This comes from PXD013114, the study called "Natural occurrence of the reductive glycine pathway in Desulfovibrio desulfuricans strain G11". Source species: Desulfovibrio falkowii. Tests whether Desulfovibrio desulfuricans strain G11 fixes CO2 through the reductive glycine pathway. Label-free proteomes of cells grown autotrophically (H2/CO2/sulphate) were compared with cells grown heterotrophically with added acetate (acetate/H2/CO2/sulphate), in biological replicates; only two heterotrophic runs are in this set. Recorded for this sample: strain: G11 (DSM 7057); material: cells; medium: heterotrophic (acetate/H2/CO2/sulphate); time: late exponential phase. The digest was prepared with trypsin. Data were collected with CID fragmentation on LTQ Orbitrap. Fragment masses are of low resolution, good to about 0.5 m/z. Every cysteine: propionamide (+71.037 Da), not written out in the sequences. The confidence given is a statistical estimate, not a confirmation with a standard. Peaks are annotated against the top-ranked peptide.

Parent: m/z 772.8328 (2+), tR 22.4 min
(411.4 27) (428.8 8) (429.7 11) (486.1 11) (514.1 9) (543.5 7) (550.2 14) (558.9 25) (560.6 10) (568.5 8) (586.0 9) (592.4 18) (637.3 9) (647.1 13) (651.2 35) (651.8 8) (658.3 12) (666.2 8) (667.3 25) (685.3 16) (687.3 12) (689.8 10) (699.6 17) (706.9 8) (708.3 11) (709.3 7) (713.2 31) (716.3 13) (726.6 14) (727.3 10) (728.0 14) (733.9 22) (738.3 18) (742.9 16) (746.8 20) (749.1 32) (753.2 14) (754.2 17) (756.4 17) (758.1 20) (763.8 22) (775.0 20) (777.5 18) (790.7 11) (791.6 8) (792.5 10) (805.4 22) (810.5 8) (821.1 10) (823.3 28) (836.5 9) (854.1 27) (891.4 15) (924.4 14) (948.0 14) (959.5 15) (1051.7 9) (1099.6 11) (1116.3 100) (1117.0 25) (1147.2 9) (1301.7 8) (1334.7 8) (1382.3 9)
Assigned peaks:
ion	m/z
b4-H2O	411.4
y9++	558.9
b6-NH3	637.3
y11++	651.2
y6	777.5
y7	891.4
b8-H2O	924.4
y9	1116.3
y11	1301.7
Sequences that fit:
#1 ENGQPQNCGGQWR, probability 0.90
Monoisotopic mass: 1543.6586 Da | Precursor mass error: -4.9 ppm | Bonds covered: 4 of 12 | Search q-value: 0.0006 | Protein match: Filaggrin-2 (FLG2, Q5D862) | Taxon: Homo sapiens | Measured neutral mass: 1543.651 Da | Order taken from the database: E1-N2, G3-Q4, P5-Q6, C8-R13